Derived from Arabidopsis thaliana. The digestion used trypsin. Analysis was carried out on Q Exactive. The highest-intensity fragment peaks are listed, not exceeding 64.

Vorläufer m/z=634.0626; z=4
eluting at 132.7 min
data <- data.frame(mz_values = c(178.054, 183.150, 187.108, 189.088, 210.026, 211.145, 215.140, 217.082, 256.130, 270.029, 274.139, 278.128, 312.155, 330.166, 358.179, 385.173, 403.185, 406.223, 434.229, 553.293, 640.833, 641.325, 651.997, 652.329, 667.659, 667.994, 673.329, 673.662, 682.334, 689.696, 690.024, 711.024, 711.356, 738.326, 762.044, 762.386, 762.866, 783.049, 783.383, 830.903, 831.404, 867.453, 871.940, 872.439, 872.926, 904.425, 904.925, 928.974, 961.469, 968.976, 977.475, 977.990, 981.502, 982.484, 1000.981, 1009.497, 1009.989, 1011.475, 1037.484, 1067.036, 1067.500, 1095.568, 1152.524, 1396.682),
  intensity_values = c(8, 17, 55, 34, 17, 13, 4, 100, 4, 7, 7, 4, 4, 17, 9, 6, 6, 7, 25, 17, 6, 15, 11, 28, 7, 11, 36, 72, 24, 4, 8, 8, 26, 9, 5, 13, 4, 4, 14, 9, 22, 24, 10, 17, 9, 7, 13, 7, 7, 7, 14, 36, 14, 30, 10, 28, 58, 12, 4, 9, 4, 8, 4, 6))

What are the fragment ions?
673.662 -> y16(3+) isotope | 187.108 -> b2 | 673.329 -> y16(3+) | 1009.497 -> y16(2+) | 434.229 -> y7(2+) | 867.453 -> y7 | 682.334 -> y5 | 330.166 -> int(SEL) | 553.293 -> y4 | 981.502 -> y8 | 904.925 -> y14(2+) isotope | 1000.981 -> y16-NH3(2+) | 358.179 -> int(PIM[+15.9949]) | 830.903 -> y13(2+) | 738.326 -> int(PIM[+15.9949]HQD) | 711.024 -> y17(3+) | 274.139 -> b3 | 406.223 -> y3 | 904.425 -> y14(2+) | 385.173 -> b4-H2O | 640.833 -> y10(2+) | 403.185 -> b4 | 278.128 -> y2 | 783.049 -> y19(3+) | 312.155 -> int(SEL-H2O) | 256.130 -> b3-H2O

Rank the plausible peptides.
SVSELPIM[+15.9949]HQDWLNGKEFKCR
Posterior probability: 0.98